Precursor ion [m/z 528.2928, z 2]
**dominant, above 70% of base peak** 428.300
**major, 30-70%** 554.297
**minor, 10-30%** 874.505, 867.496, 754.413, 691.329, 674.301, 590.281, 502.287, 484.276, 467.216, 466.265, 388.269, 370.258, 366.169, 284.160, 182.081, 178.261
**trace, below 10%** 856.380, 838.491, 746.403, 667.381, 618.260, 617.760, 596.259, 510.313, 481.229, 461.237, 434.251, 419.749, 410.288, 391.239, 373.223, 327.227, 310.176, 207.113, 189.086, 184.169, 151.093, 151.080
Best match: STISLPFKY
Estimated probability: 0.99
Chemical formula: C51H78N10O14; Calculated mass: 1054.5699 Da; Mass error: +1.1 ppm; Backbone bonds with an ion: 6 of 8; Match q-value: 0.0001; Neutral mass: 1054.571 Da
Annotation:
| m/z | ion |
|---|---|
| 182.081 | y1 |
| 189.086 | b2 |
| 284.160 | b3-H2O |
| 310.176 | y2 |
| 373.223 | internal PFK |
| 434.251 | y7++ |
| 484.276 | b5-H2O |
| 502.287 | b5 |
| 554.297 | y4 |
| 667.381 | y5 |
| 746.403 | b7 |
| 754.413 | y6 |
| 867.496 | y7 |
| 874.505 | b8 |
Apparently also in the isolation window: AEIFETSM[Oxidation]L/2 at m/z 528.75, with y3 366.169, b4 461.237, y4 467.216, b5 590.281, y5 596.259, b6 691.329

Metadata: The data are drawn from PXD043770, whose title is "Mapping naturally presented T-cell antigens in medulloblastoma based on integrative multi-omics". Derived from Homo sapiens. Conditions of this sample: material: brain tumor tissue; clinical group: medulloblastoma; extract: HLA class I immunoprecipitation (W6/32). The samples were not digested with a protease. Acquisition details: instrument Orbitrap Fusion Lumos, fragmentation CID.